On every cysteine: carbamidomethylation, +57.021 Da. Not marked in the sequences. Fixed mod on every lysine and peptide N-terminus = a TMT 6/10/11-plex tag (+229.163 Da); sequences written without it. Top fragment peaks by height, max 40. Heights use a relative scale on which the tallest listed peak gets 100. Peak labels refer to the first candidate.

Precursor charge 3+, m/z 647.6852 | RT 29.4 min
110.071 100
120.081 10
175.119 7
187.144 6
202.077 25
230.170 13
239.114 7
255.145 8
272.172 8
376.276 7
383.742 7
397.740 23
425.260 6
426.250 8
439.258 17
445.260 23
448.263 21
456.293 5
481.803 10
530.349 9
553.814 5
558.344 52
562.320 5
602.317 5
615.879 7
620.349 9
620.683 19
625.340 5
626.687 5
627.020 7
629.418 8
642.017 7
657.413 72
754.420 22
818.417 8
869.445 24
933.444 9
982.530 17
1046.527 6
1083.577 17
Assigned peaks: immonium H 110.071 | y1 175.119 | tag ion 230.170 | internal HT 239.114 | y2-NH3 255.145 | y2 272.172 | b5²⁺ 397.740 | b2 445.260 | b6²⁺ 448.263 | y4 456.293 | a3 530.349 | b3 558.344 | b8²⁺ 562.320 | b10-H2O²⁺ 625.340 | a4 629.418 | b4 657.413 | y8-CH4SO 754.420 | y8 818.417 | y9-CH4SO 869.445 | y9 933.444 | y10-CH4SO 982.530 | y10 1046.527 | y11-CH4SO 1083.577
Ranking:
1. SQLVHTLN[Deamidated]GSAM[Oxidation]ALPR - high, 99%
Modified residues: deamidation on N8 and oxidation on M12 | Molecular formula: C80[13C]4H142N23[15N]O26S | Theoretical neutral mass: 1940.0352 Da | Precursor error: -0.8 ppm | Matched intensity: 75% | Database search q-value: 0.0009 | Precursor neutral mass: 1940.034 Da | Residues whose order the peaks leave open: S1-Q2, G9-M12, A13-L14

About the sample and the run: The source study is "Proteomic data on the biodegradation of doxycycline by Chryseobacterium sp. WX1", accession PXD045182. Sample organism: Chryseobacterium sp. P567. Sample conditions: strain: WX1; material: cells; time: 24 h; medium: doxycycline degradation medium. Proteins were subjected to digestion with trypsin. Instrument and fragmentation method: Orbitrap Exploris 480, HCD.